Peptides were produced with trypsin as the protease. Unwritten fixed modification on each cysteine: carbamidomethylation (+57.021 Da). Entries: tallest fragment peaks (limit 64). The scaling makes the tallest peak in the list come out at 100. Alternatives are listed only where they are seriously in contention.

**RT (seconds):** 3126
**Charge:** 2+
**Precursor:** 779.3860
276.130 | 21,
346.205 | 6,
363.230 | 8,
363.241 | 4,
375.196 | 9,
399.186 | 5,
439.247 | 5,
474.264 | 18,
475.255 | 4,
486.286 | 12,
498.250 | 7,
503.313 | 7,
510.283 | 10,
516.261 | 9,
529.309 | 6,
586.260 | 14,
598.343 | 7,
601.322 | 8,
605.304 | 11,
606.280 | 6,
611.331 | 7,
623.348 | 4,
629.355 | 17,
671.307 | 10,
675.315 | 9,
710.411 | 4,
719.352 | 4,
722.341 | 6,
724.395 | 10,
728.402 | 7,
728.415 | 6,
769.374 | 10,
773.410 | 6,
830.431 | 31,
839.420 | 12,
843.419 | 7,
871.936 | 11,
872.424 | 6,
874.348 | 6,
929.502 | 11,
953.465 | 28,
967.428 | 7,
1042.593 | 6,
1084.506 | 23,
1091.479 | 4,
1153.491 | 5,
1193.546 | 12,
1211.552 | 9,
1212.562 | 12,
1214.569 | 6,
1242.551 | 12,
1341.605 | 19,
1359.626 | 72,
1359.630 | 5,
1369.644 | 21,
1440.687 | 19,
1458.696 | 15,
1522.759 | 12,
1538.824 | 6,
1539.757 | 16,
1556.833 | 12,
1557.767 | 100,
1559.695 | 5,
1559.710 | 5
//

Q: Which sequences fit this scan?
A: VVFQMNDTHPTVAV
Probability correct: 99%
Runners-up: n/a

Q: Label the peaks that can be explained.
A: 474.264 [b4] | 486.286 [y5] | 605.304 [b5] | 623.348 [y6] | 671.307 [y12-H2O++] | 719.352 [b6] | 724.395 [y7] | 839.420 [y8] | 953.465 [y9] | 1084.506 [y10] | 1212.562 [y11] | 1359.630 [y12] | 1369.644 [b12] | 1440.687 [b13] | 1458.696 [y13] | 1557.767 [precursor]

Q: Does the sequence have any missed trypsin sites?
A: No.